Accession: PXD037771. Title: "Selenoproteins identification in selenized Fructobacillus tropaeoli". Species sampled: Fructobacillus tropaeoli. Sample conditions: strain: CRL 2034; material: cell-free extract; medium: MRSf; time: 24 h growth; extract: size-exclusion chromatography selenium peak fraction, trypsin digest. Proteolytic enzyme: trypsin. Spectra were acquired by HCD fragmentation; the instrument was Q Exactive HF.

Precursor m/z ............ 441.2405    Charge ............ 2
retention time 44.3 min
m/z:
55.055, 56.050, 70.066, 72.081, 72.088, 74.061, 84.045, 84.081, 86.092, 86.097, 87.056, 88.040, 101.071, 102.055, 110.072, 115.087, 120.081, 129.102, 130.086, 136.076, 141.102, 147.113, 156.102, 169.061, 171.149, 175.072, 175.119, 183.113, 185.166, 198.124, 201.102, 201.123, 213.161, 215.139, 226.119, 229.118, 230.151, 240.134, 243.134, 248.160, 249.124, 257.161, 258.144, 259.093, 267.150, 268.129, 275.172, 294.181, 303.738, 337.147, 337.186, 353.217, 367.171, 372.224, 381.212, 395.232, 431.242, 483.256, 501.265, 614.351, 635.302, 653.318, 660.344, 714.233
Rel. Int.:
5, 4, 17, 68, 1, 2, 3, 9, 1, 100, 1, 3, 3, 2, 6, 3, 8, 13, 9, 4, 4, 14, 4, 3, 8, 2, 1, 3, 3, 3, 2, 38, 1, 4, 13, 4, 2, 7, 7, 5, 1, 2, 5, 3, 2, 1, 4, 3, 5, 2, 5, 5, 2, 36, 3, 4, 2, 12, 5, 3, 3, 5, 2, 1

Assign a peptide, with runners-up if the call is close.
(pyro)-QGVLEPQK (99%)

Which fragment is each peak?
y1	147.113
y2	275.172
y3	372.224
y4	501.265
y5	614.351
b2	169.061
b3	268.129
b4	381.212
y1-18	129.102
y1-17	130.086
y2-18	257.161
y2-17	258.144
y4-18	483.256
a1	84.045
a3	240.134
a4	353.217
internal-VL-28	185.166
internal-PQ-28	198.124
internal-VL	213.161
internal-LE-28	215.139
internal-PQ	226.119
internal-LE	243.134
P immonium	70.066
V immonium	72.081
K-17 immonium	84.081
L/I immonium	86.097
Q immonium	101.071
E immonium	102.055

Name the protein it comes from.
Probable potassium transport system protein Kup (kup, A0A3F3H1F0), residues 570 to 577.

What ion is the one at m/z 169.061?
The peak at m/z 169.061 belongs to b2, i.e. the first 2 residues (QG), charge 1+.

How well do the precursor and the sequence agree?
+1.1 ppm, based on a calculated m/z of 441.2400.